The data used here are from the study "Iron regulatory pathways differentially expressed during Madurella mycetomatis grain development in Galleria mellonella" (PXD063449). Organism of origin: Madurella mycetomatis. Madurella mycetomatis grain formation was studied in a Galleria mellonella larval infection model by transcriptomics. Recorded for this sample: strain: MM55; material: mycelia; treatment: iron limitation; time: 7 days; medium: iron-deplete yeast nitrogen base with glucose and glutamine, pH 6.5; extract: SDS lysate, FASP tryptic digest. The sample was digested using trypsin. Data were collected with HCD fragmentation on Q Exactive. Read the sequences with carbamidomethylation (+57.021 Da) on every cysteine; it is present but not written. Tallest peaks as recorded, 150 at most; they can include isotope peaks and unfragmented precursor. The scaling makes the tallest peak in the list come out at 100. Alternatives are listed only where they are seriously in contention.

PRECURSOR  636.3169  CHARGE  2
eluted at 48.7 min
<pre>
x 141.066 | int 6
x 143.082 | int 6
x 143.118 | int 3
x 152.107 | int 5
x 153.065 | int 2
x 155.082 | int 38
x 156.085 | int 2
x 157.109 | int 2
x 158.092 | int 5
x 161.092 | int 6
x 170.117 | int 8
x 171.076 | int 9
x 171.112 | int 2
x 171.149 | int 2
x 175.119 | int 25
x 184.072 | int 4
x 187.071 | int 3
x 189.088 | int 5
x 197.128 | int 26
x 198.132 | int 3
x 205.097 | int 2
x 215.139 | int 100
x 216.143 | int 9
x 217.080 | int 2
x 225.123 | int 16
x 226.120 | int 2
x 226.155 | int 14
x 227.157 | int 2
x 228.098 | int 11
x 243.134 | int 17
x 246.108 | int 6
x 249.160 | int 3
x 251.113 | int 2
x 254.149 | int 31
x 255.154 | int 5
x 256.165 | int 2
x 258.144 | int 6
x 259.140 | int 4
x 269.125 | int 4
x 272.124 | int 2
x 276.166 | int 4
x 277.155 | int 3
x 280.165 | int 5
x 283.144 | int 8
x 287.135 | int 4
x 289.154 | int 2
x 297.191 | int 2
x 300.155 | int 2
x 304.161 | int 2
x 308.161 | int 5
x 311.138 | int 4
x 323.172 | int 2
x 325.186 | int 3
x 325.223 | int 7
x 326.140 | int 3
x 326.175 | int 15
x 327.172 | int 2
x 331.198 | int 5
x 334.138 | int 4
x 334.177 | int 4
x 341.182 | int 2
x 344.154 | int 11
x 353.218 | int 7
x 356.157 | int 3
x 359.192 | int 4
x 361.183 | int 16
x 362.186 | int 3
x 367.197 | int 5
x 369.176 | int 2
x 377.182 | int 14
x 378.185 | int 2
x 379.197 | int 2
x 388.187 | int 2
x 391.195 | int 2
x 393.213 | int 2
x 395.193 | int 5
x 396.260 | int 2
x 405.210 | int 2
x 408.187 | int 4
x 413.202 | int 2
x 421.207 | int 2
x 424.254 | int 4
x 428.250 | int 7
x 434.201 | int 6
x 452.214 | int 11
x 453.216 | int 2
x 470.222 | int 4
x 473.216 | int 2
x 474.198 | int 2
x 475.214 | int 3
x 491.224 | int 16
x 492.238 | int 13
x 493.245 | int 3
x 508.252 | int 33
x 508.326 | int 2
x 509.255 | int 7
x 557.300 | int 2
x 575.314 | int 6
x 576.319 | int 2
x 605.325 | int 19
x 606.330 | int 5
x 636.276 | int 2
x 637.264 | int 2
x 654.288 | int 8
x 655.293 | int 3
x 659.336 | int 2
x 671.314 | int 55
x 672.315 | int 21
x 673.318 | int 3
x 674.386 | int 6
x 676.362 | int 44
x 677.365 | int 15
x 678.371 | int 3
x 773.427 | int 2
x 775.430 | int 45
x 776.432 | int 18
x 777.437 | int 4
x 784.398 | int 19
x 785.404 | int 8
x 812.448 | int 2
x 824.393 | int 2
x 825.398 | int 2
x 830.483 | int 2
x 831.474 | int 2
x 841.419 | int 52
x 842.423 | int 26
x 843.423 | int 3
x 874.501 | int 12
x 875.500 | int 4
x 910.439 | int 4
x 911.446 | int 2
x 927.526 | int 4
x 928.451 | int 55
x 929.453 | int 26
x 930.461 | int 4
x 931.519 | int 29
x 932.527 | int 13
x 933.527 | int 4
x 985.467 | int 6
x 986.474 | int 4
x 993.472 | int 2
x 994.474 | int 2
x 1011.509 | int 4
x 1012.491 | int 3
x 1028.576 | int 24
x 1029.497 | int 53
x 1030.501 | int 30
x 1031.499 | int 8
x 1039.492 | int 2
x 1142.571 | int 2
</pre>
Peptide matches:
1) ELTSGLYFGER (prob. 99%)
Molecular formula: C57H86N14O19 | Calculated mass: 1270.6194 Da | Error: -0.1 ppm | Matched intensity: 55% | Bond coverage: 9 of 10 | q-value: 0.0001 | Source protein: 3-isopropylmalate dehydrogenase (MMYC01_207735, A0A175VWJ3) | Protein positions: 137-147 | Protein's organism: Madurella mycetomatis | Order not fixed by the main ion series: E1-L2
Fragment annotation:
* 175.12 = y1
* 304.16 = y2
* 361.18 = y3
* 508.25 = y4
* 671.31 = y5
* 784.40 = y6
* 841.42 = y7
* 928.45 = y8
* 1029.50 = y9
* 243.13 = b2
* 157.11 = y1-H2O
* 158.09 = y1-NH3
* 287.14 = y2-NH3
* 344.15 = y3-NH3
* 491.22 = y4-NH3
* 654.29 = y5-NH3
* 824.39 = y7-NH3
* 910.44 = y8-H2O
* 225.12 = b2-H2O
* 326.18 = b3-H2O
* 413.20 = b4-H2O
* 470.22 = b5-H2O
* 215.14 = a2
* 143.12 = int GL-CO
* 161.09 = int TS-CO
* 171.08 = int TS-H2O
* 171.11 = int GL
* 187.07 = int GE
* 189.09 = int TS
* 205.10 = int FG
* 228.10 = int TSG-H2O
* 246.11 = int TSG
* 249.16 = int LY-CO
* 258.14 = int SGL
* 277.16 = int LY
* 283.14 = int YF-CO
* 311.14 = int YF
* 334.14 = int FGE
* 334.18 = int GLY
* 359.19 = int LTSG
* 421.21 = int SGLY
* 216.14 = a2 M+1
* 362.19 = y3 M+1
* 509.26 = y4 M+1
* 655.29 = y5-NH3 M+1
* 672.32 = y5 M+1
* 673.32 = y5 M+2
* 785.40 = y6 M+1
* 825.40 = y7-NH3 M+1
* 842.42 = y7 M+1
* 843.42 = y7 M+2
* 911.45 = y8-H2O M+1
* 929.45 = y8 M+1
* 930.46 = y8 M+2
* 1030.50 = y9 M+1
* 1031.50 = y9 M+2